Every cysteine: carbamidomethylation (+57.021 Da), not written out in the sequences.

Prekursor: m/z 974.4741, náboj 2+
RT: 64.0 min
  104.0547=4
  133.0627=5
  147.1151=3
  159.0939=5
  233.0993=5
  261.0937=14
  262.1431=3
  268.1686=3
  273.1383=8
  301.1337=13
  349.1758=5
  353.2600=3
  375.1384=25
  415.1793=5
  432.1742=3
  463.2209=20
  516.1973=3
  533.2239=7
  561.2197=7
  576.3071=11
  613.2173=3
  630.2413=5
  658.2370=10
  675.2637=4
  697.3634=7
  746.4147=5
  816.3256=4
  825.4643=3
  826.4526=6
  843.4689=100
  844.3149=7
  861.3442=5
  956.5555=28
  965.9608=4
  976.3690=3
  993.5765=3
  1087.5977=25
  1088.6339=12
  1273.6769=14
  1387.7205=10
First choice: MENWNWMLPGLINSDK (99%)
Chemical formula: C87H130N22O25S2 | Intensity explained: 87% | Bonds covered: 13 of 15 | Residues the ladder does not order: M1-E2, G10-L11
Ions assigned:
  104.0547=4 <M immonium>
  133.0627=5 <n/a>
  147.1151=3 <y1>
  159.0939=5 <W immonium>
  233.0993=5 <a2>
  261.0937=14 <b2>
  262.1431=3 <y2>
  268.1686=3 <LPG internal>
  273.1383=8 <NW-CO internal>
  301.1337=13 <NW internal>
  349.1758=5 <y3>
  353.2600=3 <n/a>
  375.1384=25 <b3>
  415.1793=5 <NWN internal>
  432.1742=3 <NWM internal>
  463.2209=20 <y4>
  516.1973=3 <n/a>
  533.2239=7 <a4>
  561.2197=7 <b4>
  576.3071=11 <y5>
  613.2173=3 <n/a>
  630.2413=5 <n/a>
  658.2370=10 <b5-NH3>
  675.2637=4 <b5>
  697.3634=7 <n/a>
  746.4147=5 <y7>
  816.3256=4 <n/a>
  825.4643=3 <y8-H2O>
  826.4526=6 <n/a>
  843.4689=100 <y8>
  844.3149=7 <b6-NH3>
  861.3442=5 <b6>
  956.5555=28 <y9>
  965.9608=4 <p-NH3^2+>
  976.3690=3 <n/a>
  993.5765=3 <n/a>
  1087.5977=25 <y10>
  1088.6339=12 <n/a>
  1273.6769=14 <y11>
  1387.7205=10 <y12>

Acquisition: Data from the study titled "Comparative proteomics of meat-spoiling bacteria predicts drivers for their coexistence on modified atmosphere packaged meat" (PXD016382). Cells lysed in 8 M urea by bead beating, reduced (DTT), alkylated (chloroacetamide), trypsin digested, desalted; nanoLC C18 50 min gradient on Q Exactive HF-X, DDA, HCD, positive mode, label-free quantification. Experimental condition: material: bacterial cells; medium: meat simulation medium; time: exponential growth phase. Proteins were digested with trypsin. Fragmentation was carried out by HCD, with Q Exactive HF-X as the instrument.